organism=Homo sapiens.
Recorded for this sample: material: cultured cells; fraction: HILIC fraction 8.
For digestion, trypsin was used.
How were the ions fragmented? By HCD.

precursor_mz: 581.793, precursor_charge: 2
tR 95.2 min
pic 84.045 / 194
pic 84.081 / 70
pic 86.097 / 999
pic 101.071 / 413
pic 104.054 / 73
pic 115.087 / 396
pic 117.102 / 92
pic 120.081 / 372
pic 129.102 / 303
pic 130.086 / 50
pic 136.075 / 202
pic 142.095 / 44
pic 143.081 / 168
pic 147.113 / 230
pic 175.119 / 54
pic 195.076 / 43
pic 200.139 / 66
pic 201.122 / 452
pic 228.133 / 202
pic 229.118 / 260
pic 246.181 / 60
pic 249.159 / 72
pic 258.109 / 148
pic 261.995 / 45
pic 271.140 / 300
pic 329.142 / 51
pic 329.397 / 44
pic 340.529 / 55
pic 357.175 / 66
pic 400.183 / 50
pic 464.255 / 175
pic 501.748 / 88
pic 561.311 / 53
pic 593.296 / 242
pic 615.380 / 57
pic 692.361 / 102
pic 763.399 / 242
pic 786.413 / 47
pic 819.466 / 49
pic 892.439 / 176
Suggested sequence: (carb)-VQEAVESMVK
How sure: near certain
Chemical formula: C48H83N13O18S
Calculated monoisotopic mass: 1161.5700 Da
Intensity explained: 49%
Observed mass: 1161.571 Da
Order not fixed by the main ion series: S7-M8
Ions assigned:
pic 84.045 / 194 = Imm-E-18
pic 84.081 / 70 = Imm-K-17
pic 86.097 / 999 = unknown
pic 101.071 / 413 = Imm-Q
pic 104.054 / 73 = Imm-M
pic 115.087 / 396 = a1
pic 117.102 / 92 = unknown
pic 120.081 / 372 = unknown
pic 129.102 / 303 = y1-18
pic 130.086 / 50 = y1-17
pic 136.075 / 202 = unknown
pic 142.095 / 44 = unknown
pic 143.081 / 168 = b1
pic 147.113 / 230 = y1
pic 175.119 / 54 = unknown
pic 195.076 / 43 = unknown
pic 200.139 / 66 = unknown
pic 201.122 / 452 = unknown
pic 228.133 / 202 = unknown
pic 229.118 / 260 = unknown
pic 246.181 / 60 = y2
pic 249.159 / 72 = unknown
pic 258.109 / 148 = unknown
pic 261.995 / 45 = unknown
pic 271.140 / 300 = b2
pic 329.142 / 51 = unknown
pic 329.397 / 44 = unknown
pic 340.529 / 55 = unknown
pic 357.175 / 66 = unknown
pic 400.183 / 50 = b3
pic 464.255 / 175 = y4
pic 501.748 / 88 = y9-18^2
pic 561.311 / 53 = unknown
pic 593.296 / 242 = y5
pic 615.380 / 57 = unknown
pic 692.361 / 102 = y6
pic 763.399 / 242 = y7
pic 786.413 / 47 = unknown
pic 819.466 / 49 = unknown
pic 892.439 / 176 = y8